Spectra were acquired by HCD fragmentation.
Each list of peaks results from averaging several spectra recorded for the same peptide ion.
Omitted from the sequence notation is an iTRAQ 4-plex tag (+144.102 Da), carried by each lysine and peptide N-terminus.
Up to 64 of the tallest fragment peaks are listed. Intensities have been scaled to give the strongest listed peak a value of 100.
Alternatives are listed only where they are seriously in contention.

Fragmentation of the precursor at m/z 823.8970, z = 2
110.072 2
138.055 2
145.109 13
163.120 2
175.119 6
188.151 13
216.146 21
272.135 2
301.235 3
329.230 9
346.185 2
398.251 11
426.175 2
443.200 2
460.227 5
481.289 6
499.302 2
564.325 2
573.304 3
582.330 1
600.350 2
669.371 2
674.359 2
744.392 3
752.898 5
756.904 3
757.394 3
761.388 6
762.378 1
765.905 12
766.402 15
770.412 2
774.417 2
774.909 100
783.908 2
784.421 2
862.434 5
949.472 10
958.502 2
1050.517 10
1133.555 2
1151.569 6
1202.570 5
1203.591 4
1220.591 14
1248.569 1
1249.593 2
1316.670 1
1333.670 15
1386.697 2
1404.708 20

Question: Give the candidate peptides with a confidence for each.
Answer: ALS[Phospho]TTSTSTINGNR (confident)

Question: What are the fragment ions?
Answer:
145.11: intact tag
175.12: y1
188.15: a1
216.15: b1
272.14: y2-NH3
301.24: a2
329.23: b2
346.19: y3
398.25: b3-H3PO4
443.20: y4-NH3
460.23: y4
499.30: b4-H3PO4
573.30: y5
600.35: b5-H3PO4
674.36: y6
761.39: y7
762.38: y7+i
774.91: p-H3PO4²⁺
862.43: y8
949.47: y9
1050.52: y10
1133.56: y11-H2O
1151.57: y11
1220.59: y12-H3PO4
1333.67: y13-H3PO4

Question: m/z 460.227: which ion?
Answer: m/z 460.227 = y4; the last 4 residues (NGNR), charge 1+.

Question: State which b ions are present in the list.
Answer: b1 and b2.